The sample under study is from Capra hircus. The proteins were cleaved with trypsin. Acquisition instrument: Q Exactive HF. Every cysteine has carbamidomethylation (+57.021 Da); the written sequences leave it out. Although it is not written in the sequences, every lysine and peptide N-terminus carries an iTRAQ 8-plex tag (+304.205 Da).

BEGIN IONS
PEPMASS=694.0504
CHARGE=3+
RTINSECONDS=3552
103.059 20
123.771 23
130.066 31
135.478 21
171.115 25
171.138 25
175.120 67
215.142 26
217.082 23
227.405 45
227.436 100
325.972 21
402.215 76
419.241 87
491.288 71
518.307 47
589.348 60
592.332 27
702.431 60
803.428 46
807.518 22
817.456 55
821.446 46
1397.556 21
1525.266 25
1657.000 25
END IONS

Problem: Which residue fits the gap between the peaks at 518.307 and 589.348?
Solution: Gap: 71.041 | Match: alanine (A) | Residue mass: 71.037

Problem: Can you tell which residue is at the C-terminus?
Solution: R, arginine.

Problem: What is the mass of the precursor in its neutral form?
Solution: The calculation (m/z − 1.00728) × 3 returns 2079.129 Da.

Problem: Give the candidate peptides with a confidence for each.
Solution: WTQTLSELDLAVPFR
P(correct): 0.99

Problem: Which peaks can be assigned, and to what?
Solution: 419.241 (y3), 402.215 (y3-NH3), 491.288 (b1), 175.120 (y1), 589.348 (y5), 702.431 (y6), 817.456 (y7), 518.307 (y4), 803.428 (b4-H2O), 821.446 (b4), 592.332 (b2), 217.082 (int SE)

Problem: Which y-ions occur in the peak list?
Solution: y1, y3, y4, y5, y6 and y7.

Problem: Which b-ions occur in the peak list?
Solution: b1, b2 and b4.

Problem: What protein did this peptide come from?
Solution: Nuclear migration protein nudC (A0A8C2NDF4), residues 252 to 266 (shared; other genes: 5).

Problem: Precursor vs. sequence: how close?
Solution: Error -0.7 ppm vs. calculated m/z 694.0509.